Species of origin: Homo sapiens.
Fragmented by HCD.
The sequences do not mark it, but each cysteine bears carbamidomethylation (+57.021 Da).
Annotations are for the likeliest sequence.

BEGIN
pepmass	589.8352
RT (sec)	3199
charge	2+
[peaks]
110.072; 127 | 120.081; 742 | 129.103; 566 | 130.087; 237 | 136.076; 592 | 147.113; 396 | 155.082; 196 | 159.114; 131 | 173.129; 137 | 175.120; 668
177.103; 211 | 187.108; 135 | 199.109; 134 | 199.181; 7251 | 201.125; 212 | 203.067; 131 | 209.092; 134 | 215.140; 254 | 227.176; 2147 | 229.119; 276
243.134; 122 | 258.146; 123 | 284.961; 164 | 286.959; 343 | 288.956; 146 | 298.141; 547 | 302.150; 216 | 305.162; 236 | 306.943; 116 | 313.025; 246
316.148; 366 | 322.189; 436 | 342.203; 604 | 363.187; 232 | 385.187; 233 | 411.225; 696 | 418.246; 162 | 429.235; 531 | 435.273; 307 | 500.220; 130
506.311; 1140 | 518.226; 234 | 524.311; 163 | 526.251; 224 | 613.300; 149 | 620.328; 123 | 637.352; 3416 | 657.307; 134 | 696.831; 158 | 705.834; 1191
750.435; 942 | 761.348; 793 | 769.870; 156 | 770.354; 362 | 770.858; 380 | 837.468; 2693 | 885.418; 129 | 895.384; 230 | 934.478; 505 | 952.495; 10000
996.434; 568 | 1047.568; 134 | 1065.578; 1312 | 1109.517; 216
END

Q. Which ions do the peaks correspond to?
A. [(120.08, "imm(F)"), (173.13, "internal SI-CO"), (175.12, "y1"), (199.18, "a2"), (201.13, "internal SI"), (203.07, "internal DS"), (227.18, "b2"), (229.12, "internal ID"), (298.14, "internal IDS-H2O"), (305.16, "y2-NH3"), (316.15, "internal IDS"), (322.19, "y2"), (342.20, "b3"), (411.23, "b4-H2O"), (418.25, "y3-NH3"), (429.24, "b4"), (435.27, "y3"), (506.31, "y4"), (524.31, "b5-H2O"), (620.33, "y5-NH3"), (637.35, "y5"), (750.44, "y6"), (837.47, "y7"), (934.48, "y8-H2O"), (952.50, "y8"), (1047.57, "y9-H2O"), (1065.58, "y9")]

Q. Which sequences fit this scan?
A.
- IIDSIMALFR	high, 99%

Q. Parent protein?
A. Meiotic recombination protein DMC1/LIM15 homolog (DMC1, Q14565), residues 221 to 230.